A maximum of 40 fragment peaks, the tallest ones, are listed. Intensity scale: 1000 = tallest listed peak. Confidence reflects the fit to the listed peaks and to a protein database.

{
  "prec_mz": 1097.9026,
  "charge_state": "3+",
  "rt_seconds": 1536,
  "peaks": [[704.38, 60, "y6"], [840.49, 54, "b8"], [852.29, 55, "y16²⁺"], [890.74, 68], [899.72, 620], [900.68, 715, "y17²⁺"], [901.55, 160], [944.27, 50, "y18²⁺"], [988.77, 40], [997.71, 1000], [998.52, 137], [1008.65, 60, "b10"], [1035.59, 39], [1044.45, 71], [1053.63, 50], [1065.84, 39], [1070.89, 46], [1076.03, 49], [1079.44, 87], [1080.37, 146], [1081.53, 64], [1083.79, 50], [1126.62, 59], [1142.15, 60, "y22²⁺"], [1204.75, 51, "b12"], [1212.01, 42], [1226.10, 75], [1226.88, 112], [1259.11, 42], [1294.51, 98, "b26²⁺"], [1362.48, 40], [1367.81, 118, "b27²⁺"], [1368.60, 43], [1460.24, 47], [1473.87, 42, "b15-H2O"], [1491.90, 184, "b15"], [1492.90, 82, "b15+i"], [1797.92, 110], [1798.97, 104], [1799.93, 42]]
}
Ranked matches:
1. ILDPNTGEPAPVLSSPPPADVSTFLAFPSPEK via the M+1 peak: 90%
Source protein: Ran GTPase-activating protein 1 (RANGAP1, P46060)
Residues: 414-445
Species: Homo sapiens
Order not fixed by the main ion series: I1-E8, P9-A10, P11-V12, L13-S14, P17-A26, P28-K32

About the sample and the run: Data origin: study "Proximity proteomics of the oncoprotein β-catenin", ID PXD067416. The sample under study is from Homo sapiens. The sample: strain: HEK293T; material: cells, streptavidin pull-down of biotinylated proteins; treatment: biotin; dose: 50 µM biotin; time: 18 h biotin labelling; medium: DMEM with 10% fetal bovine serum. Cleavage enzyme: trypsin. Spectra from LTQ Orbitrap Velos, fragmentation method CID. Fragment tolerance: 0.5 m/z.